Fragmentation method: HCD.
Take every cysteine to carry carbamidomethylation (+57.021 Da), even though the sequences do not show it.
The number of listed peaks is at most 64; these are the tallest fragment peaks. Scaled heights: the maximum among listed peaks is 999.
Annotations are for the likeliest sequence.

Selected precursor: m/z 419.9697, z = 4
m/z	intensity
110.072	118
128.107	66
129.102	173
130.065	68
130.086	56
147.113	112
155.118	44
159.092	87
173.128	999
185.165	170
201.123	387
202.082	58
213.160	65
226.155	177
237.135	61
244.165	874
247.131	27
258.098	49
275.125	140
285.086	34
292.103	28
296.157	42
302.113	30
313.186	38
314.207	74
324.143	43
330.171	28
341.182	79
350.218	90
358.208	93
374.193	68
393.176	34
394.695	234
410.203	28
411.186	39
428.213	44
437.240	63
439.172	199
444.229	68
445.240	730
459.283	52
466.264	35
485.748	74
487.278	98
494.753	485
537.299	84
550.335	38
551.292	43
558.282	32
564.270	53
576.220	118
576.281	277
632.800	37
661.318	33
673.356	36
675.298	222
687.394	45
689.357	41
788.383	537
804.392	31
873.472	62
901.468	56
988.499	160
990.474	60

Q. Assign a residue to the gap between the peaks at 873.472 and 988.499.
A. Observed 115.027, residue mass 115.027, matched to aspartate (D).

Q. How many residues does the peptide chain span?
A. 14 amino acid residues.

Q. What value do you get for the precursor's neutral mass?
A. The neutral mass is 1675.850 Da, from (m/z − 1.00728) × 4.

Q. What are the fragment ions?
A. 147.11 (y1 +K), 244.17 (y2 +P), 358.21 (y3 +N), 445.24 (y4 +S), 576.28 (y5 +M), 804.39 (y7 +DI), 990.47 (y8 +W), 564.27 (y9²⁺ +H), 632.80 (y10²⁺ +H), 201.12 (b2 +TV), 314.21 (b3 +I), 550.34 (b5 +VH), 687.39 (b6 +H), 873.47 (b7 +W), 437.24 (b7²⁺), 988.50 (b8 +D), 494.75 (b8²⁺), 330.17 (b8³⁺), 551.29 (b9²⁺ +I), 129.10 (y1-H2O), 130.09 (y1-NH3), 226.16 (y2-H2O), 341.18 (y3-NH3), 428.21 (y4-NH3), 485.75 (b8-H2O²⁺), 173.13 (a2), 185.17 (VI-CO internal), 202.08 (SN internal), 213.16 (VI internal), 237.14 (VH internal), 247.13 (HH-CO internal), 275.13 (HH internal), 302.11 (WD internal), 324.14 (HW internal), 350.22 (IVH internal), 374.19 (VHH internal), 439.17 (HWD internal), 487.28 (IVHH internal), 110.07 (immonium H), 159.09 (immonium W)

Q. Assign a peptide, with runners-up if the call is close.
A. TVIVHHWDIMSNPK
Probability correct: 99%
Could also be: none close

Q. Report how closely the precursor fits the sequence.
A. Taking 419.9699 as the calculated m/z, the error equals -0.4 ppm.